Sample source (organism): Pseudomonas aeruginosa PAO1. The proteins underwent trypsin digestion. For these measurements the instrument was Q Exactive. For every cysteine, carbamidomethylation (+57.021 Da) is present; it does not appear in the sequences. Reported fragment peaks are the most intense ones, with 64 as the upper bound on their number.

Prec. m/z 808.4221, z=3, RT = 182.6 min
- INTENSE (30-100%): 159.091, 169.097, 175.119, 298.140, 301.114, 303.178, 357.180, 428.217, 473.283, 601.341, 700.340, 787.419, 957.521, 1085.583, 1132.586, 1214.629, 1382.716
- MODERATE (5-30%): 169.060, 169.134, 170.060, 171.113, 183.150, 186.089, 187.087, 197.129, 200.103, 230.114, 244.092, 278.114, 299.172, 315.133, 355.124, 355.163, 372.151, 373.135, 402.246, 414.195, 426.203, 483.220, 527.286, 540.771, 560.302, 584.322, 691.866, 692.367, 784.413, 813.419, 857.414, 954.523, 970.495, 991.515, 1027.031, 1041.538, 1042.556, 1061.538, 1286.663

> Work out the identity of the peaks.
- y1 +R, 175.119
- y2 +Q, 303.178
- y3 +V, 402.246
- y4 +A, 473.283
- y5 +Q, 601.341
- y6 +W, 787.419
- y8 +GL, 957.521
- y10 +GA, 1085.583
- y11 +E, 1214.629
- y13 +PA, 1382.716
- y13++, 691.866
- b3 +LDQ, 357.180
- b4 +A, 428.217
- b5 +V, 527.286
- b8 +SGI, 784.413
- b9 +W, 970.495
- b10 +A, 1041.538
- y5-NH3, 584.322
- int. AP, 169.097
- int. AV, 171.113
- int. GAG, 186.089
- int. QA, 200.103
- int. DQ, 244.092
- int. PAE, 298.140
- int. QAV, 299.172
- int. DQA, 315.133
- int. PAEG, 355.163
- int. PAEGAG, 483.220
- immonium W, 159.091
- y13++ isotope, 692.367

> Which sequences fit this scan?
LDQAVSGIWAPAEGAGLWQAVQR
Match confidence: 99%

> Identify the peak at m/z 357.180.
At m/z 357.180 the ion is b3, which denotes the first 3 residues (LDQ), charge 1+.